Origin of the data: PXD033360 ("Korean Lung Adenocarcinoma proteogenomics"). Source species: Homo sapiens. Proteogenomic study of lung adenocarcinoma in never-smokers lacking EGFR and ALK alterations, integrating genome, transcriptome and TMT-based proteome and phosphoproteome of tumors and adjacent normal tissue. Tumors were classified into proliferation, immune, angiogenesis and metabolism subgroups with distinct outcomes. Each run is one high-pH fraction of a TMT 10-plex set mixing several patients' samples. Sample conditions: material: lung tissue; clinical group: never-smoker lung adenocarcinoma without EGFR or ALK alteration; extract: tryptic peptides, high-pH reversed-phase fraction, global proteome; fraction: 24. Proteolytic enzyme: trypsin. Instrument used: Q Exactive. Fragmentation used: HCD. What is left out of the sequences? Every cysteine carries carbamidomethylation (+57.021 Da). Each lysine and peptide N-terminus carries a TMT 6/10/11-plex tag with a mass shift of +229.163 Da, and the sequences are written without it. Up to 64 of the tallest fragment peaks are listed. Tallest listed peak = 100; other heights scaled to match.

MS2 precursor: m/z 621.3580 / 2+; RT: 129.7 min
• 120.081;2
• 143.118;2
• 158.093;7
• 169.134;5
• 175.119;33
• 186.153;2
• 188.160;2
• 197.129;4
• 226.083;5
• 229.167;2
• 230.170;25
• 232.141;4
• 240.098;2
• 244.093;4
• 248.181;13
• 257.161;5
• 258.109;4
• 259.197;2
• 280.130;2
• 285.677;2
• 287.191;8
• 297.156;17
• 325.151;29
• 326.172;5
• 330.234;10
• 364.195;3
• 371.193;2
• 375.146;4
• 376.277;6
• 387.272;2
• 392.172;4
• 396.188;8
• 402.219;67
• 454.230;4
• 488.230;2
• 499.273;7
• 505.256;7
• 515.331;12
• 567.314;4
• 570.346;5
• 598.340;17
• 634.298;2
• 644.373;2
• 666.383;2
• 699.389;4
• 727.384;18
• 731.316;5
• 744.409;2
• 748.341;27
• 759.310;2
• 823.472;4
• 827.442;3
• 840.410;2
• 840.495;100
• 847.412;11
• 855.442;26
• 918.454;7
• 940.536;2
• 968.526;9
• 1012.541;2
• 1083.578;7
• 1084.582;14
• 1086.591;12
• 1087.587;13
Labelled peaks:
| m/z | ion |
|---|---|
| 175.119 | y1 +R |
| 387.272 | y3 +LV |
| 515.331 | y4 +Q |
| 644.373 | y5 +E |
| 840.495 | y7 +PV |
| 287.191 | b1 +G |
| 402.219 | b2 +D |
| 499.273 | b3 +P |
| 598.340 | b4 +V |
| 727.384 | b5 +E |
| 855.442 | b6 +Q |
| 968.526 | b7 +L |
| 158.093 | y1-17 |
| 257.161 | y2-17 |
| 823.472 | y7-17 |
| 259.197 | a1 |
| 570.346 | a4 |
| 699.389 | a5 |
| 827.442 | a6 |
| 940.536 | a7 |
| 169.134 | int. PV-28 |
| 197.129 | int. PV |
| 240.098 | int. EQ-18 |
| 258.109 | int. EQ |
| 326.172 | int. PVE |
| 371.193 | int. EQL |
| 454.230 | int. PVEQ |
| 567.314 | int. PVEQL |
| 666.383 | int. PVEQLV |
| 230.170 | whole tag |
Best candidate: GDPVEQLVR, confident
Modified residues: only the fixed ones
Elemental formula: C51[13C]4H93N14[15N]O17
Mass error: +2.9 ppm
Matched intensity: 63%
Bond coverage: 8 of 8
Protein match: Tensin-2 (TNS2, Q63HR2)
Residues: 1192-1200
Precursor neutral mass: 1240.701 Da
Order taken from the database: none